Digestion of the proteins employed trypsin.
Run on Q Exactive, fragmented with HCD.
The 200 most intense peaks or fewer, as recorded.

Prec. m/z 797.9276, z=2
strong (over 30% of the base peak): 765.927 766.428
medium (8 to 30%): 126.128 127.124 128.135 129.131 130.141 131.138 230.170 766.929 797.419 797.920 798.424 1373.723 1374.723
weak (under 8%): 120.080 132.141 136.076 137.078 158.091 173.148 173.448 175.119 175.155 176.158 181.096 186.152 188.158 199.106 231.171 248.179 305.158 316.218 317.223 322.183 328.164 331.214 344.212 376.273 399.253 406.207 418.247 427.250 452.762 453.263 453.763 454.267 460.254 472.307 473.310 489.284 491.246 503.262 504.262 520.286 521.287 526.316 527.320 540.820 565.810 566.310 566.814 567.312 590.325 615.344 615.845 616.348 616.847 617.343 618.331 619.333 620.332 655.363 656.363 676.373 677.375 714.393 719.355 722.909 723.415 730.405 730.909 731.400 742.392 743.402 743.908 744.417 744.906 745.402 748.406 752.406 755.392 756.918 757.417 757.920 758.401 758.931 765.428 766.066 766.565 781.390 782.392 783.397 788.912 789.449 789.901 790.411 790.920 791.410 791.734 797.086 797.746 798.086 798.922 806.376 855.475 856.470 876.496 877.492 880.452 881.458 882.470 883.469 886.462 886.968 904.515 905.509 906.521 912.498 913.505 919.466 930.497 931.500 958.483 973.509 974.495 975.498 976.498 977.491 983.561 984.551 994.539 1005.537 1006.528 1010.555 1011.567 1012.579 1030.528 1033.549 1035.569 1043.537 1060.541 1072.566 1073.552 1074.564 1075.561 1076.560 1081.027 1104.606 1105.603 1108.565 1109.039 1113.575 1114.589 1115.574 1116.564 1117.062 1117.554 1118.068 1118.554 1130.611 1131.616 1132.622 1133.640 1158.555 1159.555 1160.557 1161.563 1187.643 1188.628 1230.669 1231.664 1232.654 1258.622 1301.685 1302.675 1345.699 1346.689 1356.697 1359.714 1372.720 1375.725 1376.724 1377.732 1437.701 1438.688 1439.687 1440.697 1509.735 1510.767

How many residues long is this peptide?
Number of residues: 12.

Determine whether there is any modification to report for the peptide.
Yes, list a TMT 6/10/11-plex tag on the N-terminus and oxidation on M2.

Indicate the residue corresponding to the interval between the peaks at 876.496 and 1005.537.
Gap: 129.041 | Match: glutamate (E) | Residue mass: 129.043

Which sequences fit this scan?
[TMT6plex]-NM[Oxidation]VESLGVPTFR
Certainty: firm

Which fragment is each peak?
120.080 -> immonium F; 126.128 -> reporter ion; 127.124 -> reporter ion; 128.135 -> reporter ion; 129.131 -> reporter ion; 130.141 -> reporter ion; 131.138 -> reporter ion; 132.141 -> reporter ion iso1; 158.091 -> y1-NH3; 175.119 -> y1; 230.170 -> cleaved tag; 231.171 -> cleaved tag iso1; 305.158 -> y2-NH3; 316.218 -> a1; 317.223 -> a1 iso1; 322.183 -> y2; 344.212 -> b1; 406.207 -> y3-NH3; 427.250 -> b2-CH4SO; 491.246 -> b2; 503.262 -> y9^2; 520.286 -> y4; 521.287 -> y4 iso1; 526.316 -> b3-CH4SO; 527.320 -> b3-CH4SO iso1; 590.325 -> b3; 655.363 -> b4-CH4SO; 656.363 -> b4-CH4SO iso1; 676.373 -> y6; 677.375 -> y6 iso1; 719.355 -> b4; 742.392 -> b5-CH4SO; 743.402 -> b5-CH4SO iso1; 765.927 -> p-CH4SO^2; 766.428 -> p-CH4SO^2 iso1; 766.929 -> p-CH4SO^2 iso2; 788.912 -> p-H2O^2; 789.449 -> y7; 797.920 -> p^2; 798.424 -> p^2 iso1; 798.922 -> p^2 iso2; 806.376 -> b5; 855.475 -> b6-CH4SO; 876.496 -> y8; 877.492 -> y8 iso1; 912.498 -> b7-CH4SO; 913.505 -> b7-CH4SO iso1; 919.466 -> b6; 958.483 -> b7-H2O; 976.498 -> b7; 1005.537 -> y9; 1011.567 -> b8-CH4SO; 1012.579 -> b8-CH4SO iso1; 1075.561 -> b8; 1076.560 -> b8 iso1; 1104.606 -> y10; 1105.603 -> y10 iso1; 1187.643 -> y11-CH4SO